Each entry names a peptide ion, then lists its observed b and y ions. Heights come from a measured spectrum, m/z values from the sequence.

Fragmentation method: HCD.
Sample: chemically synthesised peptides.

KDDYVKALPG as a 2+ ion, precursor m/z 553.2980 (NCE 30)
[173.092, 100.0%] "y2"
[244.129, 3.0%] "b2"
[286.176, 4.0%] "y3"
[359.156, 4.0%] "b3"
[410.714, 3.0%] "b7²⁺"
[467.256, 4.0%] "b8²⁺"
[485.308, 2.0%] "y5"
[515.782, 2.0%] "b9²⁺"
[621.288, 5.0%] "b5"
[749.383, 4.0%] "b6"
[820.420, 6.0%] "b7"
[862.467, 2.0%] "y8"
[933.504, 31.0%] "b8"
[977.494, 2.0%] "y9"

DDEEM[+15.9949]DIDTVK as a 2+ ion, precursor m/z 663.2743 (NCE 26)
[147.113, 47.0%] "y1"
[231.061, 93.0%] "b2"
[246.181, 26.0%] "y2"
[347.229, 35.0%] "y3"
[360.104, 54.0%] "b3"
[419.205, 13.0%] "y7²⁺"
[462.256, 100.0%] "y4"
[483.726, 13.0%] "y8²⁺"
[489.146, 30.0%] "b4"
[548.247, 20.0%] "y9²⁺"
[575.340, 29.0%] "y5"
[605.761, 6.0%] "y10²⁺"
[636.182, 10.0%] "b5"
[690.367, 85.0%] "y6"
[751.209, 16.0%] "b6"
[837.402, 99.0%] "y7"
[864.293, 12.0%] "b7"
[966.445, 86.0%] "y8"
[979.320, 3.0%] "b8"
[1080.367, 3.0%] "b9"
[1095.487, 28.0%] "y9"
[1179.436, 2.0%] "b10"

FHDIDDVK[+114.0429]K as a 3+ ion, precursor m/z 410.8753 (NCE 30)
[147.113, 25.0%] "y1"
[244.663, 1.0%] "y3²⁺"
[285.135, 100.0%] "b2"
[302.177, 1.0%] "y4²⁺"
[314.640, 10.0%] "b5²⁺"
[372.153, 5.0%] "b6²⁺"
[389.251, 47.0%] "y2"
[400.162, 70.0%] "b3"
[488.319, 8.0%] "y3"
[513.246, 30.0%] "b4"
[542.275, 3.0%] "y8²⁺"
[603.346, 9.0%] "y4"
[628.273, 22.0%] "b5"
[718.373, 8.0%] "y5"
[743.299, 43.0%] "b6"
[842.368, 7.0%] "b7"

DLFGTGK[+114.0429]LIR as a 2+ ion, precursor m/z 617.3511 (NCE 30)
[175.119, 14.0%] "y1"
[229.118, 49.0%] "b2"
[288.203, 9.0%] "y2"
[350.727, 1.0%] "y5²⁺"
[376.187, 8.0%] "b3"
[401.251, 6.0%] "y6²⁺"
[401.287, 6.0%] "y3"
[429.761, 8.0%] "y7²⁺"
[433.208, 5.0%] "b4"
[503.296, 66.0%] "y8²⁺"
[534.256, 2.0%] "b5"
[559.838, 4.0%] "y9²⁺"
[643.425, 6.0%] "y4"
[700.446, 36.0%] "y5"
[801.494, 24.0%] "y6"
[833.415, 1.0%] "b7"
[858.516, 100.0%] "y7"
[946.499, 1.0%] "b8"
[1005.584, 48.0%] "y8"
[1059.583, 1.0%] "b9"